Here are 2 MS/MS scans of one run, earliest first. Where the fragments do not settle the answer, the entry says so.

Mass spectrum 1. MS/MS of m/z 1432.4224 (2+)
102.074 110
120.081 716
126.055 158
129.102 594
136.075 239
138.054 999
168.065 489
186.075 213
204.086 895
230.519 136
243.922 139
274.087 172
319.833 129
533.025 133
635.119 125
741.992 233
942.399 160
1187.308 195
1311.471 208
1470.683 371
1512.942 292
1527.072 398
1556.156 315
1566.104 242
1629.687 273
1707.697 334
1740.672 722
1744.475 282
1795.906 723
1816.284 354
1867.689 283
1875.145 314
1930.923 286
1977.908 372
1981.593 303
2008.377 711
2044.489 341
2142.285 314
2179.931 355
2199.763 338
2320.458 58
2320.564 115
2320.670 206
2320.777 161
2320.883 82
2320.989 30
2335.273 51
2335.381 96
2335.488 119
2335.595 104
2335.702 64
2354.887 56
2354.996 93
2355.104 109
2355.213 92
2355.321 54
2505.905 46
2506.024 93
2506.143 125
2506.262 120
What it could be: unidentified

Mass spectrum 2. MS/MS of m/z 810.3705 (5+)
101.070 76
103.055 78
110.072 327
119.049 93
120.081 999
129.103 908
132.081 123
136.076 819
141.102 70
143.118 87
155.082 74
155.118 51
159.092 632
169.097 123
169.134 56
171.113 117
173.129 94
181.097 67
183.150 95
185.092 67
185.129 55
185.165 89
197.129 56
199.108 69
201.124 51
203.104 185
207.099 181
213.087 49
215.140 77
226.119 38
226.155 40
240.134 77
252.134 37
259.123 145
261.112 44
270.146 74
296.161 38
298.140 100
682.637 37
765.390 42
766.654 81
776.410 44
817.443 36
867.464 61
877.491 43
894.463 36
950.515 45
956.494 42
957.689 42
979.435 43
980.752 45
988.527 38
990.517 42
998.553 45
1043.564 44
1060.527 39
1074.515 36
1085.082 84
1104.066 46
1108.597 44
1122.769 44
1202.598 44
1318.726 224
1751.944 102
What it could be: unassigned

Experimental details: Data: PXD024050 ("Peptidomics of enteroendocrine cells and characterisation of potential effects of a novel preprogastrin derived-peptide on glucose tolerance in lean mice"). Biological source: Mus musculus. Peptidomics of mouse enteroendocrine cells (FACS-purified NeuroD1/YFP-positive cells), gastrointestinal tissue and primary intestinal culture supernatants to identify novel gut-derived peptides. Designs include regional comparison along the gut, basal versus forskolin/IBMX/glucose-stimulated secretion, and lean versus high fat diet-fed mice. Selected candidate peptides were then tested in vivo for effects on glucose tolerance. Was there a digestion step? No, the peptides were measured without protease treatment. The measurements were made on Q Exactive.